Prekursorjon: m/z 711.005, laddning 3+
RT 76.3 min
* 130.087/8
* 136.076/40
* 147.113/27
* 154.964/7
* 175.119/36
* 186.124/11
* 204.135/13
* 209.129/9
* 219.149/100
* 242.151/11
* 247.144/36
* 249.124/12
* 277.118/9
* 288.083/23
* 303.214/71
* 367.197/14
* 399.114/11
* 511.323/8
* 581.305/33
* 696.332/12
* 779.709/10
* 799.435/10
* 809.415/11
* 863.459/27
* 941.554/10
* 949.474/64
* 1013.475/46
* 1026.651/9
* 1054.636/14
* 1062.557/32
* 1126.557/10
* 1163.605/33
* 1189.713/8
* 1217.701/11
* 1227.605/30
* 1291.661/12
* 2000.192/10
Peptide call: VFEDGDLQTLGM(+15.99)LDYDKR
Est. probability: 0.99
Elemental formula: C92H143N23O33S
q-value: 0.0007
Taxon: Cajanus cajan
Neutral mass: 2129.993 Da
Marked peaks: immonium Y (136.076), y1 (175.119), a2 (219.149), internal LQ (242.151), b2 (247.144), internal FE-CO (249.124), internal FE (277.118), internal DGD (288.083), y2 (303.214), y4 (581.305), y5 (696.332), y6 (809.415), y8-CH4SO (949.474), y8 (1013.475), y9-CH4SO (1062.557), y9 (1126.557), y10-CH4SO (1163.605), y10 (1227.605), y11-CH4SO (1291.661)

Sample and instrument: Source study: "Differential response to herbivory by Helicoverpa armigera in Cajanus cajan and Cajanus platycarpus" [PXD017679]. The sample was sourced from Cajanus cajan. Leaf protein extraction, FASP digestion with trypsin, C18 stage-tip cleanup, LC-MS/MS on Q Exactive HF. Sample conditions: material: leaf. Protein cleavage by trypsin. For these measurements the instrument was Q Exactive HF.